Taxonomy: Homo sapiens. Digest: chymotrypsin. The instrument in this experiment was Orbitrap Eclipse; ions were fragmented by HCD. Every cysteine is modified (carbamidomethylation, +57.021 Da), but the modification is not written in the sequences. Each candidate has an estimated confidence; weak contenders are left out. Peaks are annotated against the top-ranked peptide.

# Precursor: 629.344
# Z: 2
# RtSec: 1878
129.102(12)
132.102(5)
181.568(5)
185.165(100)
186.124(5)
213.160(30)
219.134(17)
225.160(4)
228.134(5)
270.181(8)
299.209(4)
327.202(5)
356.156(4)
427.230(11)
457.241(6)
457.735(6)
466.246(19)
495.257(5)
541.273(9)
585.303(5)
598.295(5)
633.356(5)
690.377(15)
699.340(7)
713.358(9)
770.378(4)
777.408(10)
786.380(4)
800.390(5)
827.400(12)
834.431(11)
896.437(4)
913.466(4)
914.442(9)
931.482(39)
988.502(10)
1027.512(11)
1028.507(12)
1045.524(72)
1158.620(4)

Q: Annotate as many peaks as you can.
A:
mz,ion
132.102,y1
219.134,y2
633.356,y6
690.377,y7
777.408,y8
834.431,y9
931.482,y10
466.246,y10++
988.502,y11
1045.524,y12
1158.620,y13
213.160,b2
270.181,b3
327.202,b4
913.466,y10-H2O
457.241,y10-H2O++
457.735,y10-NH3++
1027.512,y12-H2O
1028.507,y12-NH3
185.165,a2
299.209,a4
186.124,int(GK)
228.134,int(IGG)
427.230,int(PGSGK)

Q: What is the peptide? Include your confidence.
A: VIGGPGSGKGTQSL 0.99

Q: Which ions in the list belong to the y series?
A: y1, y2, y6, y7, y8, y9, y10, y11, y12 and y13.

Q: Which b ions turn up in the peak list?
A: b2, b3 and b4.

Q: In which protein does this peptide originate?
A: Adenylate kinase isoenzyme 5 (AK5, Q9Y6K8), residues 137 to 150.